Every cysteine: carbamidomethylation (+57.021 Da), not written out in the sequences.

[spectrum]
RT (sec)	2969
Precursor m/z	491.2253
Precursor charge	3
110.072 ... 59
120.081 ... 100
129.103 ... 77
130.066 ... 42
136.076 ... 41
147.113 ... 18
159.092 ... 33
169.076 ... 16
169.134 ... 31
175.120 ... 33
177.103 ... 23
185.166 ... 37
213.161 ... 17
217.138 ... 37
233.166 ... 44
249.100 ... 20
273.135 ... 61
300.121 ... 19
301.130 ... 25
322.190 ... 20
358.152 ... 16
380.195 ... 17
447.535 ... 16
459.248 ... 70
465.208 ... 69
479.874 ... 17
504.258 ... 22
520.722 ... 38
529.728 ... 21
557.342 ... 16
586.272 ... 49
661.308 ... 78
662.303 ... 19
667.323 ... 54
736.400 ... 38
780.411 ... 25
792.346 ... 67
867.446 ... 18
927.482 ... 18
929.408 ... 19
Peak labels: immonium H (110.072), immonium F (120.081), immonium W (159.092), y1 (175.120), a2 (273.135), b2 (301.130), y2 (322.190), int. LEH (380.195), y3 (459.248), y7++ (465.208), y8-H2O++ (520.722), y8++ (529.728), y9++ (586.272), y5 (661.308), b5-H2O (662.303), y6 (792.346), y7 (929.408)
Putative peptide: NWLEHMSDHFR, firm, 99%
PTMs: none; Calculated monoisotopic mass: 1470.6463 Da; Precursor error: +5.3 ppm; Intensity explained: 54%; Backbone bonds with an ion: 8 of 10; Protein match: Raftlin (RFTN1, Q14699)

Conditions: The sample was prepared from Homo sapiens. Ion dissociation was performed by HCD.